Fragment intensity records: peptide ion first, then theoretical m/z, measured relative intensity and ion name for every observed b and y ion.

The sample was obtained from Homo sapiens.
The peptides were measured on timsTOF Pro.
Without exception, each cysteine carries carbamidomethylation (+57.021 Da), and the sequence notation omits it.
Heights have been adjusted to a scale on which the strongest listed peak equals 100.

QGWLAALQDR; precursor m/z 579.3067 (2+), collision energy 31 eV
372.1666 39 b(3)
418.2045 50 y(3)
531.2885 58 y(4)
602.3256 64 y(5)
673.3628 50 y(6)
786.4468 100 y(7)
1029.5476 44 y(9)

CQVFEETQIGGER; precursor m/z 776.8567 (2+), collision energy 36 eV
289.0965 40 b(2)
361.1830 42 y(3)
388.1649 45 b(3)
418.2045 23 y(4)
531.2885 41 y(5)
535.2333 20 b(4)
659.3471 29 y(6)
664.2759 13 b(5)
760.3948 42 y(7)
793.3185 29 b(6)
889.4374 100 y(8)
894.3662 26 b(7)
1018.4800 51 y(9)
1135.5088 26 b(9)
1165.5483 32 y(10)
1264.6168 47 y(11)

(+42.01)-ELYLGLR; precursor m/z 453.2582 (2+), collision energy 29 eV
285.1445 34 b(2)
345.2245 13 y(3)
448.2078 22 b(3)
458.3085 51 y(4)
621.3719 100 y(5)

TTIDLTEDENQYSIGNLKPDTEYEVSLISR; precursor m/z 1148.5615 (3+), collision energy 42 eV
431.2137 87 b(4)
544.2977 49 b(5)
575.3511 100 y(5)
645.3454 70 b(6)
768.8989 26 y(13)++
774.3880 42 b(7)
889.4149 47 b(8)
910.9731 60 y(16)++
966.5255 46 y(8)
967.5151 69 y(17)++
1018.4946 63 b(18)++
1092.5627 37 y(19)++
1095.5681 9 y(9)
1132.5005 37 b(10)
1196.6157 52 y(10)
1213.6135 73 y(21)++
1335.6483 76 y(23)++
1400.1696 31 y(24)++
1408.6954 68 y(12)
1423.6223 38 b(12)
1450.6935 56 y(25)++
1564.7489 33 y(27)++